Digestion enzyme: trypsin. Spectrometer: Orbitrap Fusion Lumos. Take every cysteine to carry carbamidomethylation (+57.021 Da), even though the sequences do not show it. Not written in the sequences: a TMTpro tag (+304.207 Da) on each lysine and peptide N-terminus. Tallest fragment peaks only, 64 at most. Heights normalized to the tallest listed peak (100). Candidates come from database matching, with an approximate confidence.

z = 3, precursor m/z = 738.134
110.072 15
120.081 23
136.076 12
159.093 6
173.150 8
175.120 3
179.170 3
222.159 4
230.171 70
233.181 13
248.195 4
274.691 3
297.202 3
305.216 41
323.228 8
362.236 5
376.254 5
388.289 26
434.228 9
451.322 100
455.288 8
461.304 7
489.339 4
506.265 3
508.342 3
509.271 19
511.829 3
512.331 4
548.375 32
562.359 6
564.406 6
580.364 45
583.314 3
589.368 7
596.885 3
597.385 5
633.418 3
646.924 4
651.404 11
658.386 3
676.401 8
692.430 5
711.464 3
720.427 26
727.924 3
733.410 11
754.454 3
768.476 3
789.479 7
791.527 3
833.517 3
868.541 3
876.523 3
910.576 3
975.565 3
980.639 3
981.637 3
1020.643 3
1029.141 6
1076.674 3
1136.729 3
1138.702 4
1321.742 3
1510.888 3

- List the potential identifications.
  1. GVQSLWGSLKPK [90%]

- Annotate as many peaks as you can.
  159.093 immonium W
274.691 y2++
305.216 cleaved tag
362.236 b1
451.322 y1
461.304 b2
548.375 y2
589.368 b3
658.386 b4-H2O
676.401 b4
789.479 b5
876.523 y10++
975.565 b6

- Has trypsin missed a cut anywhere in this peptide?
  Missed cleavages: none.

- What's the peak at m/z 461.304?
  m/z 461.304 represents b2, namely the first 2 residues (GV), charge 1+.